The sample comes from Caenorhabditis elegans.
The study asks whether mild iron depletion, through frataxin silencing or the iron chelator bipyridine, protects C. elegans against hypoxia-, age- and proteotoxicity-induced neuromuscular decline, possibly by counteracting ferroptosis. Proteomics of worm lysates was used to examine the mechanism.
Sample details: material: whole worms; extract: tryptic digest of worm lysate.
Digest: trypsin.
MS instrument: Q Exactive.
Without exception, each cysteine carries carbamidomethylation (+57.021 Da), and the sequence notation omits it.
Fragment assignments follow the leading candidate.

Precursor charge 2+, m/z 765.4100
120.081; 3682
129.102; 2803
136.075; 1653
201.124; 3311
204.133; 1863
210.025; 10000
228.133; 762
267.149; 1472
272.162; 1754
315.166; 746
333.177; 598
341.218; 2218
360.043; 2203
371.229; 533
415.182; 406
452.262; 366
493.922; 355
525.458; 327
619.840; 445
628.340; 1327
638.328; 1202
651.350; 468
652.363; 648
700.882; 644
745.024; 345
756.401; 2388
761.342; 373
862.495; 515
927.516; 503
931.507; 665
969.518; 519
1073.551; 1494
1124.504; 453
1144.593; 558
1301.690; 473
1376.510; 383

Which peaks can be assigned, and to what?
y2 +GK 204.13, y3 +E 333.18, y8 931.51, y12 1301.69, y12++ 651.35, y13++ +V 700.88, b4 415.18, b9 969.52, y1-H2O 129.10, y3-H2O 315.17, a2 201.12, prec-H2O++ 756.40, int. LKE 371.23

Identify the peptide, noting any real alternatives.
EVGEALKEILDEGK (0.99)